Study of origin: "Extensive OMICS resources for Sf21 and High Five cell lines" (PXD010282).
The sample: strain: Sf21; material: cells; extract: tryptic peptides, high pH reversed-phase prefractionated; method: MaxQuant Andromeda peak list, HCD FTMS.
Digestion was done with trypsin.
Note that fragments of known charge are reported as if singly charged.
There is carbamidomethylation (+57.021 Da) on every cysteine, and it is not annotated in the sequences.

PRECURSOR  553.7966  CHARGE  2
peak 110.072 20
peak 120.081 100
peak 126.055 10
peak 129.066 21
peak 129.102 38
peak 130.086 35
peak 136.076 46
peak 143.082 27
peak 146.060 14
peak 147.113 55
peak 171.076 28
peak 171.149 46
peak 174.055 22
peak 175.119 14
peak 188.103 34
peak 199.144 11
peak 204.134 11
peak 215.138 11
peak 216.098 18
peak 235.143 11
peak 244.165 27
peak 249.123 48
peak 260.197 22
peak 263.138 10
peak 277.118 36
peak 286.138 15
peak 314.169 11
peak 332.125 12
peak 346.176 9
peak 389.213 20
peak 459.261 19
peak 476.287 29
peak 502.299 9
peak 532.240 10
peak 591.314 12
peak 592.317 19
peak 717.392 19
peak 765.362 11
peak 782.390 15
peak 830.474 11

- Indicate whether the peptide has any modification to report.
  None.

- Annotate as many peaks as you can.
  y1 +K = 147.113 | y2 +G = 204.134 | y4 +GQ = 389.213 | y5 +L = 502.299 | y8 +GSA = 717.392 | y9 +L = 830.474 | b2 +FE = 277.118 | y1-H2O = 129.102 | y1-NH3 = 130.086 | a2 = 249.123 | int(GSA) = 216.098 | immonium F = 120.081

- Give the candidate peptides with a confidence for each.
  FELGSALGQGK
Match confidence: 99%

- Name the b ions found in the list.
  b2.

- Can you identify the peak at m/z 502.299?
  Ion y5 is the peak at m/z 502.299: the last 5 residues (LGQGK), charge 1+.

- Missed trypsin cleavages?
  No.

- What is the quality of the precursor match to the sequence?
  The computed m/z is 553.7957; the error is therefore +1.7 ppm.